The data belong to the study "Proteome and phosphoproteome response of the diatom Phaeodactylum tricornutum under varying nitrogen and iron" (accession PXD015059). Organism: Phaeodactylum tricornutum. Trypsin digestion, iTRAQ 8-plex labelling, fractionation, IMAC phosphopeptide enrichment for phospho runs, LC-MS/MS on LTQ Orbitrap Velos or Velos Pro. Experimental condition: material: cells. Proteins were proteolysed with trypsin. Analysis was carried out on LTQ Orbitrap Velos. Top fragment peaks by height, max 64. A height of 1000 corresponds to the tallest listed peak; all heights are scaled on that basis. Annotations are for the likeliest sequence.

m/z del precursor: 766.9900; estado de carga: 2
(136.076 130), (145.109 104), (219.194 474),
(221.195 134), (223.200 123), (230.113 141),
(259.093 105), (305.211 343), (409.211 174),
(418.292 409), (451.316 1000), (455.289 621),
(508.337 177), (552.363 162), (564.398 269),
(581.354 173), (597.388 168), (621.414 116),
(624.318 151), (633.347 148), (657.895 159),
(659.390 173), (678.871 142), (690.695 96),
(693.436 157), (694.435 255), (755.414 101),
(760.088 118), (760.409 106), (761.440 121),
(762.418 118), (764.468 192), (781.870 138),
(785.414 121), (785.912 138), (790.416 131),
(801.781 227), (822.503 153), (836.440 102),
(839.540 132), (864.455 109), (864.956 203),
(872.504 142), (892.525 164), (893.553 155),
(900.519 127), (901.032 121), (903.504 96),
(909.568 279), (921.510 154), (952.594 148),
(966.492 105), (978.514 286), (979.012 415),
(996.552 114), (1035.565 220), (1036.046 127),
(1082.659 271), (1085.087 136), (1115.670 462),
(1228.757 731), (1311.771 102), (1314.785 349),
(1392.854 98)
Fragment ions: Y immonium (136.08), intact tag (305.21), b(1) (418.29), y(1) (451.32), y(2) (564.40), b(2) (581.35), b(3) (694.44), b(4) (822.50), y(4) (839.54), y(5) (952.59), b(6) (1082.66), y(6) (1115.67)
Peptide: (itraq8)-LYLQFLK(itraq8)
Confidence: secure
PTMs: an iTRAQ 8-plex tag on the N-terminus and an iTRAQ 8-plex tag on K7
Theoretical neutral mass: 1531.9588 Da
Explained intensity: 29%
Cleavages seen: 6 of 6
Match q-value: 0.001
Protein's organism: Phaeodactylum tricornutum
Precursor neutral mass: 1531.965 Da
Residues the ladder does not order: none